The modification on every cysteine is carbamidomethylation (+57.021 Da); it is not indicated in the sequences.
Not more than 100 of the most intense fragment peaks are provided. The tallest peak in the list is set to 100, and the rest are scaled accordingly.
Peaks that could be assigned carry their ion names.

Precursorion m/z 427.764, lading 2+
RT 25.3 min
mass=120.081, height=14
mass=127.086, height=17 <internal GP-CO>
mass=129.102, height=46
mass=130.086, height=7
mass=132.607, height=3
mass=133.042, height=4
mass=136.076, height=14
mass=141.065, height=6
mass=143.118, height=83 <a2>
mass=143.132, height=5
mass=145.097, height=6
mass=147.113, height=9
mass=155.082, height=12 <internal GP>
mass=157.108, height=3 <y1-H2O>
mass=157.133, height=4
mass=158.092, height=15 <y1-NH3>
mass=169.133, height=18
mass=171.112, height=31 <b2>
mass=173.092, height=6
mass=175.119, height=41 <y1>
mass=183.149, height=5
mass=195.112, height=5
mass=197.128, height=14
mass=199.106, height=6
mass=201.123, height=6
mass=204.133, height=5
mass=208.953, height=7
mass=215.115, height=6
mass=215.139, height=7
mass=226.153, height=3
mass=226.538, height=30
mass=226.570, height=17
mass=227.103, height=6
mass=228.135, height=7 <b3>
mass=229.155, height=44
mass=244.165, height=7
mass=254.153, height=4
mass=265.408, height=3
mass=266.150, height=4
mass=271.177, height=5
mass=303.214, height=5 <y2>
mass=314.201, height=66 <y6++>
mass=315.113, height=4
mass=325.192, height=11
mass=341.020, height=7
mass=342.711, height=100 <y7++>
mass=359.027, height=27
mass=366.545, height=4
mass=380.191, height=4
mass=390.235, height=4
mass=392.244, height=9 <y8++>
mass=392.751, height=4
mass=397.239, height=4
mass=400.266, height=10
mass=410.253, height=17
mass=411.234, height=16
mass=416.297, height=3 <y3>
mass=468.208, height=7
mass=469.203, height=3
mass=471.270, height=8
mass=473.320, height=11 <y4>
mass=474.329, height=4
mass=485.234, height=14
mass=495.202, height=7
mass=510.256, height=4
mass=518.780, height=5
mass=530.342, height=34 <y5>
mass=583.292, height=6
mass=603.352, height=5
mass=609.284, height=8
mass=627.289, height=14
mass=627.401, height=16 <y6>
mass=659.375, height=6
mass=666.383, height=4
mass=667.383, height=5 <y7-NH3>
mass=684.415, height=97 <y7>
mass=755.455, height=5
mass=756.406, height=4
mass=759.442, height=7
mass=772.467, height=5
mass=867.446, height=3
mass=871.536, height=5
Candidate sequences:
  AVGPGGLKR (almost certain, 99%)
Modifications: none
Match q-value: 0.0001
Protein match: DNA-directed RNA polymerase subunit beta (rpoB, H9UF09)

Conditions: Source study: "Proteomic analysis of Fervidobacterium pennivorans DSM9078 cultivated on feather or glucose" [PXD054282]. Sample from Fervidobacterium pennivorans DSM 9078. Conditions of this sample: strain: DSM 9078; genome: CP003260. The digesting enzyme was trypsin. Instrument of acquisition: Orbitrap Exploris 480.